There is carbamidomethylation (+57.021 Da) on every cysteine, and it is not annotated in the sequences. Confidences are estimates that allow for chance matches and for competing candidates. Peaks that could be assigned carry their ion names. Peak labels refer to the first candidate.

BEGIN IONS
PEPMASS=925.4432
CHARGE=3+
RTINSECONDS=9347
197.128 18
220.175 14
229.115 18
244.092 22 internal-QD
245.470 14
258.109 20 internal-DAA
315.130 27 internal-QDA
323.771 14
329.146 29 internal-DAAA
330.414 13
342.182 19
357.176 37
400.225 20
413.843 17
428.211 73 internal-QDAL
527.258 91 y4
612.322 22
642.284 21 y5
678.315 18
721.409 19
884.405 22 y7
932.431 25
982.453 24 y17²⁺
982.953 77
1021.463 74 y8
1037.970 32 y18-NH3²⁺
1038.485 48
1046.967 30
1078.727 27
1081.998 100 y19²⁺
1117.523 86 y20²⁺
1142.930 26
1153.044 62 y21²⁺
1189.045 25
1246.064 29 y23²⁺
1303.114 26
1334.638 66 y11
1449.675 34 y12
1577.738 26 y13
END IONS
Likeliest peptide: GLIDAAAAQTDAVQDALEHLEDHQDK [fairly high]
Intensity explained: 61%; From protein: Laminin subunit alpha-1 (LAMA1, P25391); Order not shown by the fragments: G1-I3, D4-A5, A8-Q9, T10-V13, A16-E18, L20-E21, H23-K26

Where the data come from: The analysed material came from Homo sapiens. Recorded for this sample: strain: SKOV3; material: exosomes from cell culture; health: epithelial ovarian cancer; method: Q Exactive LC-MS/MS. Protease used: trypsin. The data were collected using HCD fragmentation.